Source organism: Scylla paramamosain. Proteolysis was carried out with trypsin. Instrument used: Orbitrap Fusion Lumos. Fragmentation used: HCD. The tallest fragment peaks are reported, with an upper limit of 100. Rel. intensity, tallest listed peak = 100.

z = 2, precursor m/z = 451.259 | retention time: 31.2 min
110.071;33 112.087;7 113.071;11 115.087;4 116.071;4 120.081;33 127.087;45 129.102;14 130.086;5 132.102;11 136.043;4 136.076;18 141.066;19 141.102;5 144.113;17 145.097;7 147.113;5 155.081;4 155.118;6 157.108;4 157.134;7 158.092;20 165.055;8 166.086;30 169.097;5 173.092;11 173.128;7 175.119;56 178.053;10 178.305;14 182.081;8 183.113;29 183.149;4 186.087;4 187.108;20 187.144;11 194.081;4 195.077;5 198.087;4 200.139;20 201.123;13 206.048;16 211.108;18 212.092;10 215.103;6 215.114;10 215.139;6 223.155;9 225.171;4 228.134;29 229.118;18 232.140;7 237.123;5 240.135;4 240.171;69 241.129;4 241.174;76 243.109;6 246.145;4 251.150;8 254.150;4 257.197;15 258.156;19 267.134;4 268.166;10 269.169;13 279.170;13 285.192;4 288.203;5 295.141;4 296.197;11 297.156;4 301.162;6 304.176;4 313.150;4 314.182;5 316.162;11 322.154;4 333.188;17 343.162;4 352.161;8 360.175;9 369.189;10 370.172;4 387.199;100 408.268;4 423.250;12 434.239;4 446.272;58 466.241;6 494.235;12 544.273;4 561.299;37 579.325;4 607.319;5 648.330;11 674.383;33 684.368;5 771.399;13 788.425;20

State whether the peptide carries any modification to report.
No.

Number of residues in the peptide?
Residues: 8.

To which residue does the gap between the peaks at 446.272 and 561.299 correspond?
Gap 115.027: aspartate (D), residue mass 115.027.

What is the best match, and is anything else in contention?
LNLDLTGR
Assignment confidence: 99%

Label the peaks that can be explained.
112.087 (R-NH3 immonium), 157.108 (y1-H2O), 158.092 (y1-NH3), 175.119 (y1), 200.139 (a2), 211.108 (b2-NH3), 215.114 (y2-NH3), 228.134 (b2), 232.140 (y2), 316.162 (y3-NH3), 333.188 (y3), 343.162 (int(NLD)), 446.272 (y4), 544.273 (y5-NH3), 561.299 (y5), 674.383 (y6), 771.399 (y7-NH3), 788.425 (y7)